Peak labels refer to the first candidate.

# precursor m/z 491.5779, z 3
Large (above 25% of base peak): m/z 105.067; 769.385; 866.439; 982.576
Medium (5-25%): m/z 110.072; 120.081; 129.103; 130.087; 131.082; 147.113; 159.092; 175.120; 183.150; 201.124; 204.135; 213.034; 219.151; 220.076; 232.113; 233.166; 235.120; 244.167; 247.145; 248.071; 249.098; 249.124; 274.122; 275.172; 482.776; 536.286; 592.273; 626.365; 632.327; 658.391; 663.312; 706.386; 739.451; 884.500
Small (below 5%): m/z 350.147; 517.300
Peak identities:
mz,ion
110.07,immonium H
120.08,immonium F
129.10,y1-H2O
130.09,y1-NH3
147.11,y1
204.14,y2
219.15,internal-VF-CO
220.08,a2
235.12,internal-PH
247.15,internal-VF
248.07,b2
275.17,y3
350.15,internal-PHD
517.30,y5
592.27,internal-PHDLE
632.33,y6
663.31,internal-PHDLEA
769.39,y7
866.44,y8
Putative peptide: SC[+57.0215]VFIPHDLEAGK - 99%
PTMs: carbamidomethylation on C2
Calculated monoisotopic mass: 1471.7129 Da
Precursor error: -0.7 ppm
Bonds covered: 8 of 12
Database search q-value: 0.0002
Organism: Streptomyces rimosus
Precursor neutral mass: 1471.712 Da

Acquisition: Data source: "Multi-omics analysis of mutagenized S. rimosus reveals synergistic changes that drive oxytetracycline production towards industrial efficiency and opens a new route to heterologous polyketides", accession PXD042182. The sample analysed here came from Streptomyces rimosus subsp. rimosus. Glass-bead lysis in ammonium bicarbonate, trifluoroethanol, DTT/iodoacetamide, trypsin digestion, SepPak cleanup; nanoLC C18 67 min gradient on Q Exactive Plus, data-dependent top 10 HCD; MaxQuant label-free quantification. Experimental condition: material: cells. Protease: trypsin. These are deconvoluted peaks, so an ion of higher charge, the precursor included, can appear at its 1+ m/z.